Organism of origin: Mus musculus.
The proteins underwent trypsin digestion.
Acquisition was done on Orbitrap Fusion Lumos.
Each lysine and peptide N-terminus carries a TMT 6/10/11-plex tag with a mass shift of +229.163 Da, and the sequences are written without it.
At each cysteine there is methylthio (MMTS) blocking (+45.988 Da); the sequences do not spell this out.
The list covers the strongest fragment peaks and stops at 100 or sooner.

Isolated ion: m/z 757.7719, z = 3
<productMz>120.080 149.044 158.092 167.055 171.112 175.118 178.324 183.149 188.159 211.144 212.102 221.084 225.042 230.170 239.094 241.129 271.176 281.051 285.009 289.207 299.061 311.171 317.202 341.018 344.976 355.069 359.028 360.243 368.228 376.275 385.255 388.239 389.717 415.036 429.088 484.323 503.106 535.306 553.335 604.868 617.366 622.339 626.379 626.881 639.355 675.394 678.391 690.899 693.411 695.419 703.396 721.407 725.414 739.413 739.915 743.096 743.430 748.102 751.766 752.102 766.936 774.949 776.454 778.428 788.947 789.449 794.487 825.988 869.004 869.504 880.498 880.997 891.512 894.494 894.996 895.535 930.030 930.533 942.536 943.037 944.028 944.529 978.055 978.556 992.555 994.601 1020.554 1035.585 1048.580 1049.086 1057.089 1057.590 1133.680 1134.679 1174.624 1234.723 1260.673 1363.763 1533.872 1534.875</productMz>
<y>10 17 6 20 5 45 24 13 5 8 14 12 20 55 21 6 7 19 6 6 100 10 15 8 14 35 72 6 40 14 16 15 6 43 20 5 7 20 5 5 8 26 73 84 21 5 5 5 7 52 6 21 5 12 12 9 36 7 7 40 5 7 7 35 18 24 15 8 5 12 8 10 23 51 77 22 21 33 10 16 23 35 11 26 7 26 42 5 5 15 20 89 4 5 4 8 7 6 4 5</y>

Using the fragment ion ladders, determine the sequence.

The neutral mass is 2270.294 Da for the 3+ precursor at m/z 757.7719.

With water plus a proton (19.018) as the starting point, the y ladder from the C-terminus reads:
y1 175.118: +156.100 = R
y3 385.255: +210.137 = a gap, perhaps L/I + P
y4 484.323: +99.068 = V
y6 695.419: +211.096 = a gap, perhaps N + P
y7 794.487: +99.068 = V
y8 895.535: +101.048 = T
y9 994.601: +99.066 = V
Last y ion to whole peptide (MH+): 1276.70 = a gap, left open

b ladder as read from the N-terminus, with a proton (1.007) as the base:
b1 317.202: +316.195 = S with the terminal +229.16
b2 388.239: +71.037 = A
b3 535.306: +147.067 = F
b4 622.339: +87.033 = S
b5 721.407: +99.068 = V
b6 778.428: +57.021 = G
b7 891.512: +113.084 = L/I
b8 1020.554: +129.042 = E

Given the precursor mass, the b ion at 1020.554 and the y ion at 994.601 break bonds that are 257.15 apart: a gap, perhaps R + T

Sequence with mass gaps: SAFSVGLE<gap 257.15>VTV<gap 211.096>V<gap 210.137>R. Any L could be I.

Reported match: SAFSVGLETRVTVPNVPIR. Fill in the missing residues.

Gap 257.15 -> TR (257.149)
Gap 211.096 -> PN (211.096)
Gap 210.137 -> PI (210.137)
Its calculated mass is 2270.295 Da, and the precursor gives 2270.294.

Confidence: 0.99
Fragment ions: immonium F at 120.080, y1-NH3+ at 158.092, int(GL) at 171.112, y1+ at 175.118, int(PI-CO) at 183.149, int(PI) at 211.144, int(PN) at 212.102, whole tag at 230.170, y2-NH3+ at 271.176, a1+ at 289.207, int(VPN) at 311.171, b1+ at 317.202, a2+ at 360.243, y3-NH3+ at 368.228, y3+ at 385.255, b2+ at 388.239, y4+ at 484.323, b3+ at 535.306, b4+ at 622.339, y11++ at 626.379, y11++ isotope at 626.881, b10++ at 639.355, y6-NH3+ at 678.391, y12++ at 690.899, a5+ at 693.411, y6+ at 695.419, b5-H2O+ at 703.396, b5+ at 721.407, b12++ at 739.413, b12++ isotope at 739.915, p-H2O+++ at 751.766, p-NH3+++ at 752.102, b6+ at 778.428, b13++ at 788.947, b13++ isotope at 789.449, y7+ at 794.487, y16++ at 869.004, b7+ at 891.512, b15++ at 894.494, b15++ isotope at 894.996, y8+ at 895.535, y17++ at 942.536, y17++ isotope at 943.037, b16++ at 944.028, b16++ isotope at 944.529, y18++ at 978.055, b17++ at 992.555, y9+ at 994.601, b8+ at 1020.554, y10-NH3+ at 1133.680, y10-NH3+ isotope at 1134.679, y11-NH3+ at 1234.723, b10-NH3+ at 1260.673, y12-NH3+ at 1363.763, y14-NH3+ at 1533.872, y14-NH3+ isotope at 1534.875